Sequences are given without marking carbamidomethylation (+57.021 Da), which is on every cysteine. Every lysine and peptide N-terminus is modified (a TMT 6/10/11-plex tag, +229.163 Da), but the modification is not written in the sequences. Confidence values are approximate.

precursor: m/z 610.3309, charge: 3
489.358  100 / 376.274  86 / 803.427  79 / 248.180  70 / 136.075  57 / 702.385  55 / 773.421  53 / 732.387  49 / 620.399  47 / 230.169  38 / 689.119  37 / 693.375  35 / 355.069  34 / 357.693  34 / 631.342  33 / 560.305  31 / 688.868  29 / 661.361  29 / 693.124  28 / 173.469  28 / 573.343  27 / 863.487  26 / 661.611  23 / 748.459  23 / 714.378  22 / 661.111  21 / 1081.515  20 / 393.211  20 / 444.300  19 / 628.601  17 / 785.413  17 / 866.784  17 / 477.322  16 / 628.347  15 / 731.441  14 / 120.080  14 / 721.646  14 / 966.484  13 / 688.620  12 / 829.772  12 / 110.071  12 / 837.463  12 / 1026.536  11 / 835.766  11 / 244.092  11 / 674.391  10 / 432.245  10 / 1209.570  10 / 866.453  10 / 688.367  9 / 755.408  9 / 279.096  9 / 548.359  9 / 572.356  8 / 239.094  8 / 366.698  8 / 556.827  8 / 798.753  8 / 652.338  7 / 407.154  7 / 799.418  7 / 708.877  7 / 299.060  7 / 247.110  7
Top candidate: MAQATAYDQMLK
Assignment confidence: 0.90
Modified residues: only the fixed ones
Formula: C74[13C]8H135N17[15N]2O23S2
Precursor mass error: +4.4 ppm
Share of listed intensity explained: 46%
Bonds covered: 10 of 11
Protein's organism: Chaetomium thermophilum
Measured neutral mass: 1827.971 Da
Marked peaks:
489.358  100 <y2> / 376.274  86 <y1> / 803.427  79 <b6> / 248.180  70 <unassigned> / 136.075  57 <imm Y> / 702.385  55 <unassigned> / 773.421  53 <unassigned> / 732.387  49 <b5> / 620.399  47 <y3> / 230.169  38 <whole tag> / 689.119  37 <unassigned> / 693.375  35 <unassigned> / 355.069  34 <unassigned> / 357.693  34 <unassigned> / 631.342  33 <b4> / 560.305  31 <b3> / 688.868  29 <unassigned> / 661.361  29 <unassigned> / 693.124  28 <unassigned> / 173.469  28 <unassigned> / 573.343  27 <unassigned> / 863.487  26 <y5> / 661.611  23 <unassigned> / 748.459  23 <y4> / 714.378  22 <b5-H2O> / 661.111  21 <unassigned> / 1081.515  20 <b8> / 393.211  20 <unassigned> / 444.300  19 <unassigned> / 628.601  17 <unassigned> / 785.413  17 <b6-H2O> / 866.784  17 <unassigned> / 477.322  16 <unassigned> / 628.347  15 <unassigned> / 731.441  14 <unassigned> / 120.080  14 <unassigned> / 721.646  14 <unassigned> / 966.484  13 <b7> / 688.620  12 <unassigned> / 829.772  12 <unassigned> / 110.071  12 <unassigned> / 837.463  12 <unassigned> / 1026.536  11 <y6> / 835.766  11 <unassigned> / 244.092  11 <int(DQ)> / 674.391  10 <unassigned> / 432.245  10 <b2> / 1209.570  10 <b9> / 866.453  10 <unassigned> / 688.367  9 <unassigned> / 755.408  9 <unassigned> / 279.096  9 <int(YD)> / 548.359  9 <unassigned> / 572.356  8 <unassigned> / 239.094  8 <unassigned> / 366.698  8 <unassigned> / 556.827  8 <unassigned> / 798.753  8 <unassigned> / 652.338  7 <unassigned> / 407.154  7 <int(YDQ)> / 799.418  7 <unassigned> / 708.877  7 <unassigned> / 299.060  7 <unassigned> / 247.110  7 <unassigned>

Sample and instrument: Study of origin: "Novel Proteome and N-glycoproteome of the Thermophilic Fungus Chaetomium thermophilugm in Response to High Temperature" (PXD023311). Sample source (organism): Thermochaetoides thermophila. Conditions of this sample: strain: CGMCC 3.17990; material: mycelium; medium: CCM medium; time: 3 days growth; temperature: 30, 50 and 55 °C mixed in one TMT set; fraction: 9. Enzyme used for proteolysis: trypsin. Instrument used: Q Exactive Plus. Fragmentation used: HCD.